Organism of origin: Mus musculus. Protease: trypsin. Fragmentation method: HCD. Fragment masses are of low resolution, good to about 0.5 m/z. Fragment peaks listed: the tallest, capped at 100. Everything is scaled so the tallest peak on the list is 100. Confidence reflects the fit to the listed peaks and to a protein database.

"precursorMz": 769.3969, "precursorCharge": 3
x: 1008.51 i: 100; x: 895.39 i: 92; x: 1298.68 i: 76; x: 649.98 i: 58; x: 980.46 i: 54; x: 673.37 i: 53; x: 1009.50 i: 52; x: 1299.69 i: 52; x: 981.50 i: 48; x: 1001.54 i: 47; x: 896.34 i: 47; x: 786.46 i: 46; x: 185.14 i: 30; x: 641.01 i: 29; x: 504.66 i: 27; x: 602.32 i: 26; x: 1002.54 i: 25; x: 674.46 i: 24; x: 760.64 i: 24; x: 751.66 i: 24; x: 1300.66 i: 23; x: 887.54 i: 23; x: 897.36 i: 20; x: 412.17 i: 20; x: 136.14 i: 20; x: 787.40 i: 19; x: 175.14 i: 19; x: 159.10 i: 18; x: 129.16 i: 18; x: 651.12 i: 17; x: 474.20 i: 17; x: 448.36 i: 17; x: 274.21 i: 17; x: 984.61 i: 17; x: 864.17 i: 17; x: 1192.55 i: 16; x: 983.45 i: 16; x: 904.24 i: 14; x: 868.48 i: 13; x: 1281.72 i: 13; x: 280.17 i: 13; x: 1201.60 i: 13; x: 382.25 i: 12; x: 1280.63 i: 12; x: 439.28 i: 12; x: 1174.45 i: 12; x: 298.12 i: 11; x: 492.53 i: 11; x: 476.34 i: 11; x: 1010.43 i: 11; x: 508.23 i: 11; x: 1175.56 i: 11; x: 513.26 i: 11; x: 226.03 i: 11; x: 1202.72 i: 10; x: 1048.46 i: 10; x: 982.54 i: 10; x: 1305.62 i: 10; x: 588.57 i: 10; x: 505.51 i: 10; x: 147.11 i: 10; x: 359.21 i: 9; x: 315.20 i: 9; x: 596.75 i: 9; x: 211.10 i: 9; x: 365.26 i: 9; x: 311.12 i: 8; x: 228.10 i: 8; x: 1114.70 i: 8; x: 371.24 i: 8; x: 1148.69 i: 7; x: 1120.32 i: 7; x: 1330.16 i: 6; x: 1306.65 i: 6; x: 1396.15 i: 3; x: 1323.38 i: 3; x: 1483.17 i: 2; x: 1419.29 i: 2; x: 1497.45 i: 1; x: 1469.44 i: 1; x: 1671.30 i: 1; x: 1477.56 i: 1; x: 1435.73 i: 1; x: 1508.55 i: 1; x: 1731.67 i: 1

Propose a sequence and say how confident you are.
RSTYEGSNIPSINTLAQAEVR (99%)

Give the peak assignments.
129.16 → a1
136.14 → Imm-Y
175.14 → y1
274.21 → y2
448.36 → b8 2+
474.20 → y4
504.66 → b9 2+
508.23 → b4
596.75 → b11 2+
602.32 → y5
641.01 → y12-H2O 2+
649.98 → y12 2+
673.37 → y6
674.46 → y6 13C
786.46 → y7
787.40 → y7 13C
887.54 → y8
895.39 → b8
896.34 → b8 13C
980.46 → a9
983.45 → y9-H2O
984.61 → y9-NH3
1001.54 → y9
1002.54 → y9 13C
1008.51 → b9
1009.50 → b9 13C
1114.70 → y10
1192.55 → b11
1201.60 → y11
1202.72 → y11 13C
1281.72 → y12-NH3
1298.68 → y12
1299.69 → y12 13C
1305.62 → b12
1306.65 → b12 13C

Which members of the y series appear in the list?
y1, y2, y4, y5, y6, y7, y8, y9, y10, y11 and y12.

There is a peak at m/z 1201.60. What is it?
m/z 1201.60 corresponds to y11, i.e. the last 11 residues (SINTLAQAEVR), charge 1+.

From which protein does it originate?
Hepatocyte nuclear factor 4-gamma (Hnf4g, Q9WUU6), residues 93 to 113.